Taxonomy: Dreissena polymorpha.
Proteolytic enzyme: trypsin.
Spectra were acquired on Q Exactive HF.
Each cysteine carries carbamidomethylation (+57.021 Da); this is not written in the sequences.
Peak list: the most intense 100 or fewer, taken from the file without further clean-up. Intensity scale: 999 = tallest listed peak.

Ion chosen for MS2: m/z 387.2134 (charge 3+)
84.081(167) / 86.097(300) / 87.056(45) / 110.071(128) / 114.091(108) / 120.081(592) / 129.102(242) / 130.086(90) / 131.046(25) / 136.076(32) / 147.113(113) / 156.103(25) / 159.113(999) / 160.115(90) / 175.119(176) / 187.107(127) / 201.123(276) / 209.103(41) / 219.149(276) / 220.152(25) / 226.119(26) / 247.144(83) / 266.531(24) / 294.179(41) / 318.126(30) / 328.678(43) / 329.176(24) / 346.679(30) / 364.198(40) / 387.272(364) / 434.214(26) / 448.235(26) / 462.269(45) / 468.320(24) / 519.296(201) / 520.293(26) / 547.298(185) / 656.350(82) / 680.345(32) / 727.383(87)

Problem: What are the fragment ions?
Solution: y1 +K = 147.11, y2 +F = 294.18, y4 +PA = 462.27, y5 +G = 519.30, y6 +H = 656.35, y6^2 = 328.68, y7 +A = 727.38, y7^2 = 364.20, b2 +SV = 187.11, y1-H2O = 129.10, y1-NH3 = 130.09, b7-H2O = 680.35, a2 = 159.11, int. AH = 209.10, int. VF-CO = 219.15, int. GPA = 226.12, int. VF = 247.14, Imm-K-NH3 = 84.08, Imm-H = 110.07, Imm-F = 120.08, a2 iso1 = 160.12, int. VF-CO iso1 = 220.15

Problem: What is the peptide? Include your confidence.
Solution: SVFVAHGPAFK
ID confidence: very high

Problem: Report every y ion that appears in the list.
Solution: y1, y2, y4, y5, y6 and y7.

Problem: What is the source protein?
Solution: ENPP1-3/EXOG-like endonuclease/phosphodiesterase domain-containing protein (DPMN_104842, A0A9D4HG39), residues 1166 to 1176.